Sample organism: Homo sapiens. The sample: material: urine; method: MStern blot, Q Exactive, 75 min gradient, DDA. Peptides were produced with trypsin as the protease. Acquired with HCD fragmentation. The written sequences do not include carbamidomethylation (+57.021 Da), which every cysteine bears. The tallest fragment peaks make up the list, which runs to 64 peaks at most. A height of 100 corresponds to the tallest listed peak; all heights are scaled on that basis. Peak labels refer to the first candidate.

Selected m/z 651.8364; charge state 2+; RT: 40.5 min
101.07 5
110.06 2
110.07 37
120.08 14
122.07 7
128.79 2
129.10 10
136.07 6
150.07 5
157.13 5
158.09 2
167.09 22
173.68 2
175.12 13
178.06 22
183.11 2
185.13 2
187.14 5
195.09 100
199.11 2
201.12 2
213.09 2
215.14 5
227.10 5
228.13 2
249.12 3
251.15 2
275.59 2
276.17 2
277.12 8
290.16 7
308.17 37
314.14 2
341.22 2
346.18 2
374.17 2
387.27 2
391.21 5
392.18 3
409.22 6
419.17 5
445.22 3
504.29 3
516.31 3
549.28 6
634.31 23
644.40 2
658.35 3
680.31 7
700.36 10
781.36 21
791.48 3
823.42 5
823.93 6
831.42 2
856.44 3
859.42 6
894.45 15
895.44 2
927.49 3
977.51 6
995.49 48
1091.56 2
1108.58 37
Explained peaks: 175.12 y1+; 276.17 y2+; 549.28 y4+; 680.31 y5+; 781.36 y6+; 894.45 y7+; 995.49 y8+; 1108.58 y9+; 195.09 b2+; 308.17 b3+; 409.22 b4+; 158.09 y1-NH3+; 419.17 y3-NH3+; 1091.56 y9-NH3+; 290.16 b3-H2O+; 391.21 b4-H2O+; 504.29 b5-H2O+; 167.09 a2+; 187.14 internal LT-CO; 215.14 internal LT; 251.15 internal HL; 346.18 internal LTM; 110.07 imm. H
Rank 1: GHLTLTMLCTR
Posterior probability: 99%
Calculated monoisotopic mass: 1301.6584 Da; Precursor mass error: -0.1 ppm; Intensity explained: 66%; Backbone bonds with an ion: 8 of 10; Protein match: Serine protease 57 (PRSS57, Q6UWY2); Location: 194-204; Organism: Homo sapiens; Order taken from the database: G1-H2, L8-C9